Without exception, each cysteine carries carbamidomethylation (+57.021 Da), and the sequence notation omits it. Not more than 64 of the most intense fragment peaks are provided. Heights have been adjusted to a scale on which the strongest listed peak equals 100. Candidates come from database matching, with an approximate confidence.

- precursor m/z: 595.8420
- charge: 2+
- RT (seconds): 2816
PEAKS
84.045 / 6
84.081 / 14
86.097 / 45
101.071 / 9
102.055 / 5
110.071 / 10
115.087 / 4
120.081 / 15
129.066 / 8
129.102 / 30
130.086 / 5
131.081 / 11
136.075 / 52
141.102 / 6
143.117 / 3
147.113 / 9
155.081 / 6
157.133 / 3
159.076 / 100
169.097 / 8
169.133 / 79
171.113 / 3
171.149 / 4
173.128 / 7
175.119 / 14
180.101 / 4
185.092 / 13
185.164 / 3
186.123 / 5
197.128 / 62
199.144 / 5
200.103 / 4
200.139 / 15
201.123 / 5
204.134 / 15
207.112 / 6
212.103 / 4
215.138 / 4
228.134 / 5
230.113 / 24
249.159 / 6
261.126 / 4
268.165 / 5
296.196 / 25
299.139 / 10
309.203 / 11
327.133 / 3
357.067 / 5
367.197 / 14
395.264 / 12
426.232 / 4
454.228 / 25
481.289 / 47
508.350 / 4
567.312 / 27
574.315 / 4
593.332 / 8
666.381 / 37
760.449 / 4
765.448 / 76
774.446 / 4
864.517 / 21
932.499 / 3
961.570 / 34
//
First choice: TGAPVVVLSYGK
How sure: 0.99
Runners-up: none in contention
Modifications: none
Molecular formula: C55H91N13O16
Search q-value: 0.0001
Neutral mass: 1189.669 Da
Order not shown by the fragments: T1-G2
What each peak is:
b2: 159.076
int. PV-CO: 169.133
y7: 765.448
int. PV: 197.128
imm. Y: 136.075
y9²⁺: 481.289
imm. L/I: 86.097
y6: 666.381
y9: 961.570
y1-H2O: 129.102
y5: 567.312
int. PVV: 296.196
y4: 454.228
b3: 230.113
y8: 864.517
y2: 204.134
imm. K-NH3: 84.081
y3: 367.197
int. PVVV: 395.264
a2: 131.081
int. GA-CO: 101.071
y1: 147.113
int. AP: 169.097
int. GA: 129.066
int. LS-CO: 173.128
int. AP-CO: 141.102
int. APV: 268.165
int. LS: 201.123
y2-H2O: 186.123
int. VV: 199.144
y1-NH3: 130.086
int. PVVVL: 508.350
int. VV-CO: 171.149
b5: 426.232
b3-H2O: 212.103

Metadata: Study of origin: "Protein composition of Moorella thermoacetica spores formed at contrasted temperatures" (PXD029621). Source organism: Moorella thermoacetica ATCC 39073. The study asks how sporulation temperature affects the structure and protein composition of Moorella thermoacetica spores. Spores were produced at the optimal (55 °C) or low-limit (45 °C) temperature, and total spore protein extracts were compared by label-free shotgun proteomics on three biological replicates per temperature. The sample: strain: ATCC 39073; material: spores; treatment: sporulation at 55 °C; medium: meat liver agar; extract: total spore protein extract. Digestion of the proteins employed trypsin. Measured on Exactive Plus (HCD).